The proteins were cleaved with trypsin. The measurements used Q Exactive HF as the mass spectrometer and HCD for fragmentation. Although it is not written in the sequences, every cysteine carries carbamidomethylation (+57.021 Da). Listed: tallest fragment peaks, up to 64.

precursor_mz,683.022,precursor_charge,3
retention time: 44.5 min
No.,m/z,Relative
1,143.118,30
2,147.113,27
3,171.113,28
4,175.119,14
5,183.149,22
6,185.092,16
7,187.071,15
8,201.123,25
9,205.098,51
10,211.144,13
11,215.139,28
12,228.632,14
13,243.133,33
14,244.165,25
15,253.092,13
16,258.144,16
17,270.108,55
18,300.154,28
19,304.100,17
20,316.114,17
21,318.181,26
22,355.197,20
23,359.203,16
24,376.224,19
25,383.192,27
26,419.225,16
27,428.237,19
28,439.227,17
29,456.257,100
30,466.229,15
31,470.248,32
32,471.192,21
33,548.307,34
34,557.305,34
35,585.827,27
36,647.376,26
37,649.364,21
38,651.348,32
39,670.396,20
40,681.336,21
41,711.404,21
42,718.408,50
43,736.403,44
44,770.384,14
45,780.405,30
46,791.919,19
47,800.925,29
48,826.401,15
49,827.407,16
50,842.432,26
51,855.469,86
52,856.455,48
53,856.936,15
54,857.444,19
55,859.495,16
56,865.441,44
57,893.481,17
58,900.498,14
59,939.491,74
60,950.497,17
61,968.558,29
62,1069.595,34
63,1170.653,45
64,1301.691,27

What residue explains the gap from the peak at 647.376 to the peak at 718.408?
Observed difference: 71.032. Matching residue: alanine (A). Residue mass: 71.037.

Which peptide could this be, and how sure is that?
FGIEEGLMTTIHAVTATQK (prob. 99%)

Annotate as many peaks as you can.
y1 = 147.113 | y3 = 376.224 | y5 = 548.307 | y6 = 647.376 | y7 = 718.408 | y8 = 855.469 | y8++ = 428.237 | y9 = 968.558 | y10 = 1069.595 | y11 = 1170.653 | y11++ = 585.827 | y12 = 1301.691 | y12++ = 651.348 | y14++ = 736.403 | y15++ = 800.925 | y16++ = 865.441 | y18++ = 950.497 | b2 = 205.098 | b3 = 318.181 | y2-NH3 = 258.144 | y15-H2O++ = 791.919 | y16-NH3++ = 856.936 | int. GI-CO = 143.118 | int. GI = 171.113 | int. EG = 187.071 | int. VT = 201.123 | int. TI = 215.139 | int. IE = 243.133 | int. GIE = 300.154 | int. EEG = 316.114 | y16-NH3++ 13C = 857.444